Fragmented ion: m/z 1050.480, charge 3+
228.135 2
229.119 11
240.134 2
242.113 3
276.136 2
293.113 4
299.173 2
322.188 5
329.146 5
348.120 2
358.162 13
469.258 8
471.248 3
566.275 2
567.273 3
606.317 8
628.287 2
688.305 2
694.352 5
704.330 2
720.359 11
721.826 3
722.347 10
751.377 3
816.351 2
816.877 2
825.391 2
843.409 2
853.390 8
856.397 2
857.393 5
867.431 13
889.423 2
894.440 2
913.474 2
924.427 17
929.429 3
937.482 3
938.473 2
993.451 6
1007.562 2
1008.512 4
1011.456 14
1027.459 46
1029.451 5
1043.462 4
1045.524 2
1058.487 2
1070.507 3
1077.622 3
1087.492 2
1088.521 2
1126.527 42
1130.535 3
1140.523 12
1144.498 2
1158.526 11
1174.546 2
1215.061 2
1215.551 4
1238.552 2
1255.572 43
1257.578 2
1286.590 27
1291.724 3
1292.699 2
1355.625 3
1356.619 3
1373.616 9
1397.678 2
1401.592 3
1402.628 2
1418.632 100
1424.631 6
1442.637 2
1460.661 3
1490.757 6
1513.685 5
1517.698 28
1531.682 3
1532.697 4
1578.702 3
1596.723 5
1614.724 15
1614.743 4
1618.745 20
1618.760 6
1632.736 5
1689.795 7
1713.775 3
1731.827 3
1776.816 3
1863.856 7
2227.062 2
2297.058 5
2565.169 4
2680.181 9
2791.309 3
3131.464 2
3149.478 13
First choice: DLELGGHMASFQSSATVYEVC[Carbamidomethyl]FNHFFR - near certain, 99%
Mods: carbamidomethylation on C21; Molecular formula: C141H201N37O42S2; Calculated mass: 3148.4171 Da; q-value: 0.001; Measured neutral mass: 3148.418 Da; Stretches of unproven order: D1-L2, F26-R27
Peak assignments:
1418.632,y10
1027.459,y7
1255.572,y9
1126.527,y8
1517.698,y11
1286.590,b12
1618.745,y12
924.427,b9
1614.724,b16-H2O
1011.456,b10
358.162,b3
867.431,y6
1140.523,b11-H2O
1158.526,b11
720.359,y5
229.119,b2
722.347,b7
1373.616,b13
853.390,b8
606.317,y4
469.258,y3
1689.795,y13
1863.856,y15
993.451,b10-H2O
2297.058,y19
1632.736,b16
322.188,y2
857.393,b17-H2O 2+
1513.685,b15-H2O
694.352,a7
1532.697,b15 M+1
2565.169,y21
293.113,YE internal
1215.551,b22 2+
1713.775,b17-H2O
1731.827,b17
1401.592,y10-NH3
1776.816,y14
1356.619,b13-H2O M+1
1130.535,a11
1531.682,b15
471.248,b4
1460.661,b14
1355.625,b13-H2O
567.273,b6-H2O
721.826,b14-H2O 2+
816.877,b16 2+
276.136,FQ internal
628.287,y9 2+
1238.552,y9-NH3
825.391,a8
1442.637,b14-H2O
228.135,LGG internal
704.330,b7-H2O

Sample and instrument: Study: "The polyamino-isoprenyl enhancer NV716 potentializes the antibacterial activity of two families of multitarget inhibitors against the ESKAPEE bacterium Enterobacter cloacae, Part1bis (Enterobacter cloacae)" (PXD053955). The sample derives from Enterobacter cloacae. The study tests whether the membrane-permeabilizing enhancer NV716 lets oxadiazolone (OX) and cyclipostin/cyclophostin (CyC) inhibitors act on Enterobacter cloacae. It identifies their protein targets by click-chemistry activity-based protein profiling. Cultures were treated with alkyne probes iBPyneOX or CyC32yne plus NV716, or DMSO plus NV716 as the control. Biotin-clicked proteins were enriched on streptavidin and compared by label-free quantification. Recorded for this sample: strain: ATCC 23355; material: cell lysate; extract: streptavidin enrichment of click-labelled proteins. The protein sample was treated with trypsin for digestion. Acquisition was done on Q Exactive Plus. Fragment peaks have been charge-reduced to 1+ wherever their charge could be determined.